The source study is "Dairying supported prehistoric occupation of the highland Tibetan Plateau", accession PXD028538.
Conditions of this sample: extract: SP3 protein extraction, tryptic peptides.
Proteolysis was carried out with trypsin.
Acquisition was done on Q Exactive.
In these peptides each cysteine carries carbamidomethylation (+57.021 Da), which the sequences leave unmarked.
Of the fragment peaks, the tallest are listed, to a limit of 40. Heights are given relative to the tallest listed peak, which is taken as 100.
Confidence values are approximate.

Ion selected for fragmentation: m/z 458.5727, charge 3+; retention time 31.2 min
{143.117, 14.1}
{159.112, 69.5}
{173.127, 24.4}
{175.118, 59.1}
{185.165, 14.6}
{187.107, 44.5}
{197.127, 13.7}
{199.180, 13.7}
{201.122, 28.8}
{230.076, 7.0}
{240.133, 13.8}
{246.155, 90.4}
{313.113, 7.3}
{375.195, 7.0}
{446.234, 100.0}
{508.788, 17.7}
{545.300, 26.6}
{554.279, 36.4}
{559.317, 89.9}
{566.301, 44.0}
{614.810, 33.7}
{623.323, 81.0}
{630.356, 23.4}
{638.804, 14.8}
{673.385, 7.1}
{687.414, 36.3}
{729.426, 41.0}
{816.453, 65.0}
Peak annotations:
175.118 → y1 +R
246.155 → y2 +A
375.195 → y3 +E
446.234 → y4 +A
559.317 → y5 +I
687.414 → y6 +K
508.788 → y9²⁺ +TLD
566.301 → y10²⁺ +D
623.323 → y11²⁺ +N
614.810 → y11-NH3²⁺
230.076 → int. ND
Leading candidate: GANDTLDKIAEAR (50%) / GANDTIDKIAEAR (50%)
The I/L forms fit the peaks equally well.
Precursor neutral mass: 1372.696 Da